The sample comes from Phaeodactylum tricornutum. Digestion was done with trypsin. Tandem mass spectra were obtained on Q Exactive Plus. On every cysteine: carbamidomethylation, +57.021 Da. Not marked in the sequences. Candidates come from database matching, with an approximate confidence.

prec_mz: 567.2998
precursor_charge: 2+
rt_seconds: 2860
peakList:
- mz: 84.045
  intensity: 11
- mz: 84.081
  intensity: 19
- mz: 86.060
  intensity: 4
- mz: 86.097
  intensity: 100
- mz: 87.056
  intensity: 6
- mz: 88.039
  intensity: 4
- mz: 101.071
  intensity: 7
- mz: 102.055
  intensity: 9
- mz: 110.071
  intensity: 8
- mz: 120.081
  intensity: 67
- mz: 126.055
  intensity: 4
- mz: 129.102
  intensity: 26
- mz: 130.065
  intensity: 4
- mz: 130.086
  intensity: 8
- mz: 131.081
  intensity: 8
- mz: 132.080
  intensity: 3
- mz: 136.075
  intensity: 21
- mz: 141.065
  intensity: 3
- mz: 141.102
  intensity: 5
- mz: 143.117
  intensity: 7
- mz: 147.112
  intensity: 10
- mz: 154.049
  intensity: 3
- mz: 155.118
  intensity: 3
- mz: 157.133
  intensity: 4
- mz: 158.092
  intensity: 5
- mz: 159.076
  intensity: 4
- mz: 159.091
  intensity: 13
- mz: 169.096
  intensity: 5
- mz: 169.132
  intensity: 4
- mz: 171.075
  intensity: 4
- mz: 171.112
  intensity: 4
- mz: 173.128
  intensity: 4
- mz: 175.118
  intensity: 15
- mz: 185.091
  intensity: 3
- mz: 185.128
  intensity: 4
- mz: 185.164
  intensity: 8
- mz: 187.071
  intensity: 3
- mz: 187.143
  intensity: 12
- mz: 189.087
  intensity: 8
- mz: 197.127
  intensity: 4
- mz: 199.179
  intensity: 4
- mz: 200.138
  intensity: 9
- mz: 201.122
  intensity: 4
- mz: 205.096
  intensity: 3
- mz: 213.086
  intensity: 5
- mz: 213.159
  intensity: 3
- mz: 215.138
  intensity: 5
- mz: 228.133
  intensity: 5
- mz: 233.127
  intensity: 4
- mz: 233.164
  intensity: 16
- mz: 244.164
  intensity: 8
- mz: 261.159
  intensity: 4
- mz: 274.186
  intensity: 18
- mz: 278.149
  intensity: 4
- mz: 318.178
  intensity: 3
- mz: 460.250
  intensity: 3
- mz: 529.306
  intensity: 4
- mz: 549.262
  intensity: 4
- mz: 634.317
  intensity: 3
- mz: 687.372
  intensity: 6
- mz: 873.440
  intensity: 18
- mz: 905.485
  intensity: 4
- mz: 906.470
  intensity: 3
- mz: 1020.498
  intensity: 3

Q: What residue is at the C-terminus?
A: It is arginine (R).

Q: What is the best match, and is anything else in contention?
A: LFGENLADVR, very high, 99%

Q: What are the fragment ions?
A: 175.118 y1 +R, 274.186 y2 +V, 460.250 y4 +AD, 687.372 y6 +NL, 873.440 y8 +GE, 1020.498 y9 +F, 261.159 b2 +LF, 318.178 b3 +G, 158.092 y1-17, 233.164 a2, 157.133 int(LA-28), 159.076 int(GE-28), 185.128 int(LA), 187.071 int(GE), 200.138 int(NL-28), 205.096 int(FG), 228.133 int(NL), 84.045 imm(E-18), 86.097 imm(L/I), 87.056 imm(N), 88.039 imm(D), 102.055 imm(E), 120.081 imm(F)

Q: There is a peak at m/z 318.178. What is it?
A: m/z 318.178 = b3; the first 3 residues (LFG), charge 1+.

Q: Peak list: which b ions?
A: b2 and b3.

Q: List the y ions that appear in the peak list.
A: y1, y2, y4, y6, y8 and y9.

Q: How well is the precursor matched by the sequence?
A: -2.3 ppm, based on a calculated m/z of 567.3011.